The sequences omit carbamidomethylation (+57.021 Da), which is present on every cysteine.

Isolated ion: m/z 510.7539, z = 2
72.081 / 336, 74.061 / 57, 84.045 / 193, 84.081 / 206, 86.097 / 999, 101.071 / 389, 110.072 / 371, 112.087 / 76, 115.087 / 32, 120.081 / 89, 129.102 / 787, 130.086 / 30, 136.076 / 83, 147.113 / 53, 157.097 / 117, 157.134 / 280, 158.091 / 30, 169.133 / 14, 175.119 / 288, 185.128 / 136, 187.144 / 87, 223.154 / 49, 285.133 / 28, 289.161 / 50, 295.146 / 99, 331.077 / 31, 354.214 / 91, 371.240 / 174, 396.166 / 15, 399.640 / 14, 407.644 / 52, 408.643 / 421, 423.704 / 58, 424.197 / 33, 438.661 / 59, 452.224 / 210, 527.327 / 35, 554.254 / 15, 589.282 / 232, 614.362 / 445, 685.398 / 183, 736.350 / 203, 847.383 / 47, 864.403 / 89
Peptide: GVQFHYNR (0.99)
Modifications: none
Chemical formula: C46H65N15O12
Precursor mass error: -0.5 ppm
Residues whose order the peaks leave open: G1-V2
Assigned peaks:
y_1	175.119
y_2	289.161
y_3	452.224
y_4	589.282
y_4 2+	295.146
y_5	736.350
y_6	864.403
b_2	157.097
y_1-NH3	158.091
y_6-NH3	847.383
y_6-NH3 2+	424.197
a_2	129.102
internal FH	285.133
V immonium	72.081
Q-NH3 immonium	84.045
Q immonium	101.071
H immonium	110.072
R-NH3 immonium	112.087
F immonium	120.081
Y immonium	136.076

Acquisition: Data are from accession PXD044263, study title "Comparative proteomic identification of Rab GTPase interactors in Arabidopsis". Species of origin: Arabidopsis thaliana. Conditions of this sample: strain: Col-0; material: roots; treatment: naphthyl acetic acid; dose: 5 µM; time: 3 days after treatment (17 days growth); medium: 0.3x Murashige and Skoog, 1% sucrose, liquid; extract: anti-GFP co-immunoprecipitation of crosslinked microsomes. Peptides were produced with trypsin as the protease. Acquired on Q Exactive.